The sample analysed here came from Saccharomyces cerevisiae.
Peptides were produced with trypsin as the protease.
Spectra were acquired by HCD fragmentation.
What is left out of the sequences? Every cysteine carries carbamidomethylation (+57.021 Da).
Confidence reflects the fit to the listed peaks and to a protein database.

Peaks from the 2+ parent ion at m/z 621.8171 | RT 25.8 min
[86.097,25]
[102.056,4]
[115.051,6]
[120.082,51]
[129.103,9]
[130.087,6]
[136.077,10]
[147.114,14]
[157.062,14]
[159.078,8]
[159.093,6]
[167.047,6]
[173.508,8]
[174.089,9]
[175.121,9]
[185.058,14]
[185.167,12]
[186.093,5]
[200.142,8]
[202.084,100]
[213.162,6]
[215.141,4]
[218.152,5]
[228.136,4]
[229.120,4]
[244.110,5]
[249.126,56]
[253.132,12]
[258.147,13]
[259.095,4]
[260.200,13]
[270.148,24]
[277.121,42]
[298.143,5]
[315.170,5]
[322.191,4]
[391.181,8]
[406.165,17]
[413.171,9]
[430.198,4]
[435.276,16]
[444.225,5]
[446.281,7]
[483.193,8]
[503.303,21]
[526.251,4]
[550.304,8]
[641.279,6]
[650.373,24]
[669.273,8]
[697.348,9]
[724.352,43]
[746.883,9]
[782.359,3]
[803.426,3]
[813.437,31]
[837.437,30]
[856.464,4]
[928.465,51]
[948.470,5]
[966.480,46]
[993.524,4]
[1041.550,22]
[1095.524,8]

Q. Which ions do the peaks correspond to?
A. y1 (147.11) | y2 (260.20) | y3 (446.28) | y4 (503.30) | y5 (650.37) | y6 (813.44) | y7 (928.47) | y8 (1041.55) | b2 (202.08) | b3 (315.17) | b4 (430.20) | y1-H2O (129.10) | y1-NH3 (130.09) | b2-NH3 (185.06) | b3-NH3 (298.14) | b4-NH3 (413.17) | a2 (174.09) | internal NI-CO (200.14) | internal NI (228.14) | internal ID (229.12) | internal GW (244.11) | internal FGW (391.18) | internal DYFG (483.19) | imm. L/I (86.10) | imm. F (120.08) | imm. Y (136.08) | imm. W (159.09)

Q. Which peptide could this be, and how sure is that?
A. SNIDYFGWIK
ID confidence: almost certain
Next best: none close

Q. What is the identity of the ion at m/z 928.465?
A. m/z 928.465 is labelled y7, which refers to the last 7 residues (DYFGWIK), charge 1+.

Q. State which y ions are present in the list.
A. y1, y2, y3, y4, y5, y6, y7 and y8.

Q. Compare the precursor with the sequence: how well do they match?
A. The mass error is +9.3 ppm, as the calculated m/z is 621.8113.